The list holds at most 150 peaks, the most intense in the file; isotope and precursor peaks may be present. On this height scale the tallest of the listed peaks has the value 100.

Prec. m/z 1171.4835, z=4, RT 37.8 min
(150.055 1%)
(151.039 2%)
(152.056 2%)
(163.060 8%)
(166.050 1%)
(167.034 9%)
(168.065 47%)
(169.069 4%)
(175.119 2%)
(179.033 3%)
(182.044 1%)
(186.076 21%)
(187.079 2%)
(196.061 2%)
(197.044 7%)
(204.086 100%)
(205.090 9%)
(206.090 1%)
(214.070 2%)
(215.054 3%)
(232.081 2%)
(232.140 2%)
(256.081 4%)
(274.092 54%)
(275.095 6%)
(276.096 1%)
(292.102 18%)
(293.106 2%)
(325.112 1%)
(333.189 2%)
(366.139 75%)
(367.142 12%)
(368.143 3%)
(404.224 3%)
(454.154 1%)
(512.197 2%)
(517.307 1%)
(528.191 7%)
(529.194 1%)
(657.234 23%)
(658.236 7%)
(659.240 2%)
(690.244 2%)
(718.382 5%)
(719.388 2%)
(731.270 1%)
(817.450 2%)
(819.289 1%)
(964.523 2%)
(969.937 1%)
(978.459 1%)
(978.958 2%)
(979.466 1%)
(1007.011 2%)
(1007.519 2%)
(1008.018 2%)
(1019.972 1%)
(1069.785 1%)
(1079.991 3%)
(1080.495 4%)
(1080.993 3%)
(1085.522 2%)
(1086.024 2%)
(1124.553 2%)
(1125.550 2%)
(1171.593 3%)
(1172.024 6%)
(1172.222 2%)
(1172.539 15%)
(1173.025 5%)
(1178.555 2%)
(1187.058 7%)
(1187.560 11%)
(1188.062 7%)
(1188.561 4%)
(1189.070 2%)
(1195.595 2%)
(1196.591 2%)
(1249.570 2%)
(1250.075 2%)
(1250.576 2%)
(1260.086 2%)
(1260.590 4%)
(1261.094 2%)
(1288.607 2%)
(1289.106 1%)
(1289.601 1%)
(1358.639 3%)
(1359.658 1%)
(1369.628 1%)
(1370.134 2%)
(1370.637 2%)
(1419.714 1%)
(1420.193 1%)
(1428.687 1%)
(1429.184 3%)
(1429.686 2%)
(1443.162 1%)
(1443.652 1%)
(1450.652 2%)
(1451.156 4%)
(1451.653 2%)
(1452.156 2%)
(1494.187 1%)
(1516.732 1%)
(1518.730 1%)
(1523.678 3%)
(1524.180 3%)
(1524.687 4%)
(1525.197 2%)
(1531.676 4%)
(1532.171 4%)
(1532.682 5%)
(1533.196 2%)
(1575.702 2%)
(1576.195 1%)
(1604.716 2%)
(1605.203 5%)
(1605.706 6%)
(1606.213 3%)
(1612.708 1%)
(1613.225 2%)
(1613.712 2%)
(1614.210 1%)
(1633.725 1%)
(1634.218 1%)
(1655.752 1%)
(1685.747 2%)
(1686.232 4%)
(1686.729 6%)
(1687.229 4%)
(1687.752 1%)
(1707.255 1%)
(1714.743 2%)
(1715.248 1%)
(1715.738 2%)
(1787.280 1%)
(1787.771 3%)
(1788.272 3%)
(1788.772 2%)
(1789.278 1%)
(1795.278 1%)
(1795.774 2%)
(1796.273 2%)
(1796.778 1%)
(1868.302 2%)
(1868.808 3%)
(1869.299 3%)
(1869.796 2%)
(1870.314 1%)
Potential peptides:
* ITPNNN(HexNAc4Hex6Fuc1NeuAc2)GTYAC(cam)FVSNLATGR [high, 90%]
Chemical formula: C188H300N34O101S; Monoisotopic mass: 4681.9105 Da; Share of listed intensity explained: 70%; Bonds covered: 13 of 19; Precursor neutral mass: 4681.905 Da; Residues the ladder does not order: I1-T2, P3-N6, G7-T8, S14-N15
Peak annotations: 168.07 = ox HexNAc-2H2O, 169.07 = ox HexNAc-2H2O iso1, 175.12 = y1, 186.08 = ox HexNAc-H2O, 187.08 = ox HexNAc-H2O iso1, 204.09 = ox HexNAc, 205.09 = ox HexNAc iso1, 232.14 = y2, 274.09 = ox NeuAc-H2O, 275.10 = ox NeuAc-H2O iso1, 276.10 = ox NeuAc-H2O iso2, 292.10 = ox NeuAc, 293.11 = ox NeuAc iso1, 333.19 = y3, 366.14 = ox HexHexNAc, 367.14 = ox HexHexNAc iso1, 368.14 = ox HexHexNAc iso2, 404.22 = y4, 512.20 = ox HexHexNAcFuc, 517.31 = y5, 528.19 = ox Hex2HexNAc, 529.19 = ox Hex2HexNAc iso1, 657.23 = ox HexHexNAcNeuAc, 658.24 = ox HexHexNAcNeuAc iso1, 659.24 = ox HexHexNAcNeuAc iso2, 718.38 = y7, 719.39 = y7 iso1, 817.45 = y8, 964.52 = y9, 969.94 = y18-NH3++, 978.46 = y18++, 978.96 = y18++ iso1, 979.47 = y18++ iso2, 1019.97 = y19-H2O++, 1085.52 = Y0++, 1086.02 = Y0++ iso1, 1124.55 = y10, 1125.55 = y10 iso1, 1178.56 = y11-NH3, 1187.06 = Y1++, 1187.56 = Y1++ iso1, 1188.06 = Y1++ iso2, 1188.56 = Y1++ iso3, 1195.60 = y11, 1196.59 = y11 iso1, 1260.09 = Y1+Fuc++, 1260.59 = Y1+Fuc++ iso1, 1261.09 = Y1+Fuc++ iso2, 1288.61 = Y2++, 1289.11 = Y2++ iso1, 1289.60 = Y2++ iso2, 1358.64 = y12, 1369.63 = Y3++, 1370.13 = Y3++ iso1, 1370.64 = Y3++ iso2, 1450.65 = Y4++, 1451.16 = Y4++ iso1, 1451.65 = Y4++ iso2, 1452.16 = Y4++ iso3, 1516.73 = y14, 1531.68 = Y5++, 1532.17 = Y5++ iso1, 1532.68 = Y5++ iso2, 1533.20 = Y5++ iso3

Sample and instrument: Digested with trypsin. Fragmentation was carried out by HCD.